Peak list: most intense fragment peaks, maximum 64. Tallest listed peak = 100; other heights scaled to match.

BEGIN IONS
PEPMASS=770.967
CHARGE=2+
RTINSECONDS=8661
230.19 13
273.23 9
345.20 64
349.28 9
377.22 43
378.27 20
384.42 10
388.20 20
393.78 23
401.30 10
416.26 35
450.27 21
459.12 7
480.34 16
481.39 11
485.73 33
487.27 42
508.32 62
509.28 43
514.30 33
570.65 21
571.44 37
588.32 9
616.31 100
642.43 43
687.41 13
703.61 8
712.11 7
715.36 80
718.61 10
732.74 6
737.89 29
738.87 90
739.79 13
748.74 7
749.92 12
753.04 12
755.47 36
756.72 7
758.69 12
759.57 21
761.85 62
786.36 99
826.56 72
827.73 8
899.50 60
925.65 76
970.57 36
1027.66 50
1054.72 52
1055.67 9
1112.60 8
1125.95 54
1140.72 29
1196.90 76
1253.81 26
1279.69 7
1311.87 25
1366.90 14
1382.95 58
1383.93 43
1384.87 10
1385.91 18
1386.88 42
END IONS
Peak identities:
401.30	y3 +LLR
514.30	y4 +I
571.44	y5 +G
642.43	y6 +A
755.47	y7 +I
826.56	y8 +A
925.65	y9 +V
1054.72	y10 +E
1196.90	y12 +AA
345.20	b1 +(tmt)-D
416.26	b2 +A
487.27	b3 +A
616.31	b4 +E
715.36	b5 +V
786.36	b6 +A
899.50	b7 +I
970.57	b8 +A
1027.66	b9 +G
1140.72	b10 +I
1253.81	b11 +L
1366.90	b12 +L
388.20	a2
459.12	a3
588.32	a4
687.41	a5
1112.60	a10
761.85	precursor-H2O++
827.73	y8 isotope
1055.67	y10 isotope
Proposed sequence: (tmt)-DAAEVAIAGILLR (0.99)
Theoretical neutral mass: 1539.9187 Da
Measured neutral mass: 1539.919 Da

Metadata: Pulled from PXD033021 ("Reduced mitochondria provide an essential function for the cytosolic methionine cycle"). The sample was prepared from Paratrimastix pyriformis. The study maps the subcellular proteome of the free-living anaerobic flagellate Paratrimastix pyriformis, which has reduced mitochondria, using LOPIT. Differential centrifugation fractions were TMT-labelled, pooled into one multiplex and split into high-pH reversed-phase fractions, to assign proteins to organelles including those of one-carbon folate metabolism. Sample conditions: material: cells; tmt channels: differential centrifugation subcellular fractions (LOPIT). The digestion used trypsin. Instrument: Orbitrap Fusion; fragmentation: CID. Expect fragment mass errors of up to 0.5 m/z.